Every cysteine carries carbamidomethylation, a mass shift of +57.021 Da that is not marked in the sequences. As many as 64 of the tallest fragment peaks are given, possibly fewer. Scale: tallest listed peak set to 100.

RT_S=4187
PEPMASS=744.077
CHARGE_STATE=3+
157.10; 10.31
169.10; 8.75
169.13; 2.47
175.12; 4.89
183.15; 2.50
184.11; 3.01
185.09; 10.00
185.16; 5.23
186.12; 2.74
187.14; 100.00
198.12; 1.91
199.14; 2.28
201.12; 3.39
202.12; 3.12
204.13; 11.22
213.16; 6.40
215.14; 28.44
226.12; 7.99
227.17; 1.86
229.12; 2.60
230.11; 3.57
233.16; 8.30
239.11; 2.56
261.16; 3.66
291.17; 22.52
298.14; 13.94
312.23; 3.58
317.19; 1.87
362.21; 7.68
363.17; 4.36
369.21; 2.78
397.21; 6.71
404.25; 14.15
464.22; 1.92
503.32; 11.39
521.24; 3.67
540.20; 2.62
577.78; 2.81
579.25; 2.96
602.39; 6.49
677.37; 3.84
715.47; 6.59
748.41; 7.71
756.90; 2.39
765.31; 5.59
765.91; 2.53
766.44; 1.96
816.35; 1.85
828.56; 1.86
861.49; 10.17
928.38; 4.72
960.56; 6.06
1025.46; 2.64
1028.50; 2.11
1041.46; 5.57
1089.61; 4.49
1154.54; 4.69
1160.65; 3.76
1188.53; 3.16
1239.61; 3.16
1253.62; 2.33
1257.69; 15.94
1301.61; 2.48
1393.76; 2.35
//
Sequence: TIFLPQHTDADYILVVLSGK
Conf.: secure
Elemental formula: C104H164N24O30 | Calculated monoisotopic mass: 2229.2045 Da | Measured neutral mass: 2229.209 Da | Cleavage: one end was not made by the enzyme | Order not fixed by the main ion series: T1-I2, L4-Q6, T8-D11, G19-K20
Identified fragments:
- 185.16: internal LV-CO
- 186.12: y2-H2O
- 187.14: a2
- 198.12: internal PQ-CO
- 199.14: internal VV
- 201.12: internal LS
- 204.13: y2
- 213.16: internal LV
- 215.14: b2
- 226.12: internal PQ
- 227.17: internal IL
- 233.16: internal IF-CO
- 239.11: internal HT
- 261.16: internal IF
- 291.17: y3
- 312.23: internal LVV
- 362.21: b3
- 363.17: internal PQH
- 404.25: y4
- 464.22: internal PQHT
- 503.32: y5
- 579.25: internal PQHTD
- 602.39: y6
- 715.47: y7
- 756.90: y14-H2O(2+)
- 765.91: y14(2+)
- 828.56: y8
- 1160.65: y11-NH3
- 1239.61: b11
- 1393.76: y13

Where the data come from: The proteins were cleaved with trypsin. The data were collected using HCD fragmentation.